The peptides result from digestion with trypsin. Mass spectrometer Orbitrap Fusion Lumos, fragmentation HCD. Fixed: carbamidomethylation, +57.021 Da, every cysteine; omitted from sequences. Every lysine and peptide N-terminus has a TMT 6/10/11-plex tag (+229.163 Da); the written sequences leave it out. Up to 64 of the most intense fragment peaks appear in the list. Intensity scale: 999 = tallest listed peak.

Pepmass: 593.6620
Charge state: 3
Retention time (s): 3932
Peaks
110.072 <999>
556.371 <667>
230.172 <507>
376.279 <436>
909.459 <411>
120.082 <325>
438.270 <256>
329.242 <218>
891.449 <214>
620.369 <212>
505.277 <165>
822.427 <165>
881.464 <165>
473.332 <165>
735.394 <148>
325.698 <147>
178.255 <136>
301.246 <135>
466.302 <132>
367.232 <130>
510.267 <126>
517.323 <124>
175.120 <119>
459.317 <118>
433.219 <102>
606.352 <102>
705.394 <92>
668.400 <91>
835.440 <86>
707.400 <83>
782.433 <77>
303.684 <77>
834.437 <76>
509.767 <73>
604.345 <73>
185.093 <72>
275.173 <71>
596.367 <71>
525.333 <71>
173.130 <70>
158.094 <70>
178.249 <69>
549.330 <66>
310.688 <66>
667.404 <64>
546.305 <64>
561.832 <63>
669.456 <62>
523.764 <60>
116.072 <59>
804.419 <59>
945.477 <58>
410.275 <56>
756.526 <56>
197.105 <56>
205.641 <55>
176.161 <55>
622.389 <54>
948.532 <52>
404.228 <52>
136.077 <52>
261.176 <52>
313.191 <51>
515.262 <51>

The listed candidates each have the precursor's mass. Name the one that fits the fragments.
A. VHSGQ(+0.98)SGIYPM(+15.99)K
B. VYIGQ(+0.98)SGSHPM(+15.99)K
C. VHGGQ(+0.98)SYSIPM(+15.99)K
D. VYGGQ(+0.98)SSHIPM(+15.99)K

Answer: D (VYGGQ(+0.98)SSHIPM(+15.99)K). Count of matched b and y ions: 5 for A, 4 for B, 7 for C and 11 for D.

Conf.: probable, 85%
Next best: VYGGQ(+0.98)SSHIP(+15.99)MK, outside chance, 10%
Peak identities (top candidate):
- H immonium, 110.07
- Y immonium, 136.08
- tag ion, 230.17
- a(1), 301.25
- y(3)++, 310.69
- b(1), 329.24
- y(4)++, 367.23
- y(1), 376.28
- y(2)-CH4SO, 459.32
- b(8)++, 523.76
- b(3), 549.33
- y(3)-CH4SO, 556.37
- b(4), 606.35
- y(3), 620.37
- y(4)-CH4SO, 669.46
- a(5), 707.40
- b(5), 735.39
- b(6)-H2O, 804.42
- b(6), 822.43
- a(7), 881.46
- b(7)-H2O, 891.45
- b(7), 909.46